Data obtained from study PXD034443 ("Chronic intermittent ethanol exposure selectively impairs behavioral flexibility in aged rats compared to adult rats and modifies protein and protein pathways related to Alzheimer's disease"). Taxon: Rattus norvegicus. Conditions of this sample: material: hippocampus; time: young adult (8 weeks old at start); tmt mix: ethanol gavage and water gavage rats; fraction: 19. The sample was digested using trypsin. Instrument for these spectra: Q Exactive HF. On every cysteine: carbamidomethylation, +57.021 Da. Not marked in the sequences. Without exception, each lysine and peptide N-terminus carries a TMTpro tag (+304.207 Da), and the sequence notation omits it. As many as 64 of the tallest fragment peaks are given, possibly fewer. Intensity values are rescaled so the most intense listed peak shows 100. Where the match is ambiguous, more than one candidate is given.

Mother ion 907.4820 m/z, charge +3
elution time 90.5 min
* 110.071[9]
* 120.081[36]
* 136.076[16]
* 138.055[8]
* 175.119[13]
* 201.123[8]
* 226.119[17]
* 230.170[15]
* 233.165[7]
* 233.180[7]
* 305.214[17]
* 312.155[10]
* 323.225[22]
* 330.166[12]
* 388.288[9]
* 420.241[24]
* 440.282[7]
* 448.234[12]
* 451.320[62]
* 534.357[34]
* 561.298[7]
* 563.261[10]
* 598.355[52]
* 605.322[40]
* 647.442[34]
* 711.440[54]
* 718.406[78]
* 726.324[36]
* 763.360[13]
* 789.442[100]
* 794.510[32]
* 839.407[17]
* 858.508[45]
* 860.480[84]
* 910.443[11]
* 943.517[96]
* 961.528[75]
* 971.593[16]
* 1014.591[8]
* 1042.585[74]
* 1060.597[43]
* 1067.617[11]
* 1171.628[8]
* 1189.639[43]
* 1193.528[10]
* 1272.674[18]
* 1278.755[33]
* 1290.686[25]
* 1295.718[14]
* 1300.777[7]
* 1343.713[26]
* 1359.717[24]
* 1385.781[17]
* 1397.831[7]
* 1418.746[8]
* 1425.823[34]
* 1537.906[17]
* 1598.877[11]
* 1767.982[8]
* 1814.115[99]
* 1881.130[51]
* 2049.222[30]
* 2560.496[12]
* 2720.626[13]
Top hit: N(deam)GQLAATVETAGDSELFLM(ox)K, 0.99
Mods: deamidation on N1 and oxidation on M19; Molecular formula: C106[13C]14H196N24[15N]4O40S; Theoretical neutral mass: 2719.4235 Da; Intensity explained: 66%; Precursor neutral mass: 2719.424 Da; Order not fixed by the main ion series: G2-Q3, D13-E15
Fragment assignments:
m/z 789.442: b(5)
m/z 943.517: b(7)-H2O
m/z 860.480: b(6)
m/z 718.406: b(4)
m/z 961.528: b(7)
m/z 1042.585: b(8)-H2O
m/z 451.320: y(1)
m/z 711.440: y(3)
m/z 598.355: y(2)
m/z 858.508: y(4)
m/z 1060.597: b(8)
m/z 1189.639: b(9)
m/z 605.322: b(3)
m/z 120.081: immonium F
m/z 647.442: y(3)-CH4SO
m/z 534.357: y(2)-CH4SO
m/z 794.510: y(4)-CH4SO
m/z 1343.713: b(11)-H2O
m/z 1290.686: b(10)
m/z 1359.717: y(9)
m/z 420.241: b(1)
m/z 1272.674: b(10)-H2O
m/z 305.214: intact tag
m/z 971.593: y(5)
m/z 1295.718: y(9)-CH4SO
m/z 330.166: internal-TVE
m/z 312.155: internal-TVE-H2O
m/z 201.123: internal-TV
m/z 1171.628: b(9)-H2O
m/z 1418.746: b(12)